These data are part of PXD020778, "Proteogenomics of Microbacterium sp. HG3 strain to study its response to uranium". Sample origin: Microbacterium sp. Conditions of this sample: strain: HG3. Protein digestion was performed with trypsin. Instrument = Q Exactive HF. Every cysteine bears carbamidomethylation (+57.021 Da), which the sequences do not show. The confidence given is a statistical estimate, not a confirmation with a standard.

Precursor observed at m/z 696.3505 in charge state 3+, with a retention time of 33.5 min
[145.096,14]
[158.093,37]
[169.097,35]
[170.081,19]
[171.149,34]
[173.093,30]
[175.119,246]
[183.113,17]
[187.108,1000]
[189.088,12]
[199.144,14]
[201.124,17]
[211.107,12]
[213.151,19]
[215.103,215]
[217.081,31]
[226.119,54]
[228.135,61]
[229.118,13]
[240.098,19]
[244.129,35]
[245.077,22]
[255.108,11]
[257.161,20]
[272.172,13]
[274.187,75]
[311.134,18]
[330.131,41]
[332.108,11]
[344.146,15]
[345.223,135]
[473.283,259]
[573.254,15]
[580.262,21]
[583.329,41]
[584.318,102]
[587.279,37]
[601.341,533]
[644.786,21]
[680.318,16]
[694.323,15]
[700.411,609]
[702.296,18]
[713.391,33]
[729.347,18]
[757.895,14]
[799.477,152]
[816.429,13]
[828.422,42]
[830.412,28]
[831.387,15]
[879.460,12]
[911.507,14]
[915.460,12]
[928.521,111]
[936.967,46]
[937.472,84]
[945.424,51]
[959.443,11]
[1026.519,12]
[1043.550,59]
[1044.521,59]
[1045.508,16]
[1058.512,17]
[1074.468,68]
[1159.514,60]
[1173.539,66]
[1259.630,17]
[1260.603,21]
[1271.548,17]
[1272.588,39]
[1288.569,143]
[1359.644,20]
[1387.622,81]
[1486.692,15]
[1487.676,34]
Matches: {"DVDKDRVSEDEVVQQAVR": 0.99}
Modified residues: none; Formula: C85H143N27O34; Calculated mass: 2086.0291 Da; Bonds covered: 15 of 17; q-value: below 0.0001; Observed mass: 2086.030 Da
Explained peaks:
  158.093 y1-NH3+
  171.149 internal VV-CO
  175.119 y1+
  187.108 a2+
  189.088 internal SE-CO
  199.144 internal VV
  201.124 internal EV-CO
  211.107 internal EV-H2O
  215.103 b2+
  217.081 internal SE
  228.135 internal VQ
  229.118 internal EV
  244.129 internal DK
  245.077 internal ED
  257.161 y2-NH3+
  274.187 y2+
  330.131 b3+
  332.108 internal SED
  344.146 internal DEV
  345.223 y3+
  473.283 y4+
  573.254 b5+
  580.262 b10++
  584.318 y5-NH3+
  601.341 y5+
  644.786 b11++
  694.323 b12++
  700.411 y6+
  729.347 b6+
  757.895 y13++
  799.477 y7+
  828.422 b7+
  879.460 y15++
  911.507 y8-NH3+
  915.460 b8+
  928.521 y8+
  936.967 y16++
  937.472 y16++ isotope
  1026.519 y9-NH3+
  1043.550 y9+
  1159.514 b10+
  1259.630 y11+
  1271.548 b11-NH3+
  1288.569 b11+
  1359.644 a12+
  1387.622 b12+
  1486.692 b13+